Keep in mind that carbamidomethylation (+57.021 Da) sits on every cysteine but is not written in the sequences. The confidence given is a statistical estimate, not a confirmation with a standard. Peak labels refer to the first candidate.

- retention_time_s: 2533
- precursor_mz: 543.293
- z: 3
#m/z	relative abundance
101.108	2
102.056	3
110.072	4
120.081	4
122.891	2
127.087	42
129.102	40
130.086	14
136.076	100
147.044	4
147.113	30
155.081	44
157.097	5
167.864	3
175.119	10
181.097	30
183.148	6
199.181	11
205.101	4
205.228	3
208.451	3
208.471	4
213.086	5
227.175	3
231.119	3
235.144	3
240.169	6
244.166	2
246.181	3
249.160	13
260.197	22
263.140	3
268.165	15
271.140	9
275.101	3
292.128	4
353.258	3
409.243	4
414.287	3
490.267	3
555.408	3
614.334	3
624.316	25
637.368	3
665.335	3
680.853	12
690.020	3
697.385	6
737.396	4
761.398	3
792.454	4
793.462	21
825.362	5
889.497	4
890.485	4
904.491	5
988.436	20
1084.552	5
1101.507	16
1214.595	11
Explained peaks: 136.076 -> imm(Y) | 155.081 -> b2 | 127.087 -> a2 | 129.102 -> y1-H2O | 147.113 -> y1 | 624.316 -> y10 2+ | 260.197 -> y2 | 268.165 -> b3 | 130.086 -> y1-NH3 | 680.853 -> y11 2+ | 199.181 -> internal LL-CO | 697.385 -> y6 | 240.169 -> a3 | 1084.552 -> y9 | 737.396 -> y12 2+ | 227.175 -> internal LL | 101.108 -> imm(K)
Suggested sequence: GPLLYCARPPQDLK [confident]
Elemental formula: C73H118N20O20S
Theoretical neutral mass: 1626.8552 Da
Explained intensity: 60%
Cleavages seen: 7 of 13
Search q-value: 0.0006
Organism: Homo sapiens
Observed mass: 1626.857 Da
Order not fixed by the main ion series: G1-P2, C6-R8, P9-D12

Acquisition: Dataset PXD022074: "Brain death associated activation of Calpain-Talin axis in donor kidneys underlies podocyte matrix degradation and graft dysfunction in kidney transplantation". Sample from Homo sapiens. Conditions of this sample: run type: fraction series; material: kidney cortex biopsy, pooled; fraction: gel slice 10. Digestion protease: trypsin. Recorded on Q Exactive HF.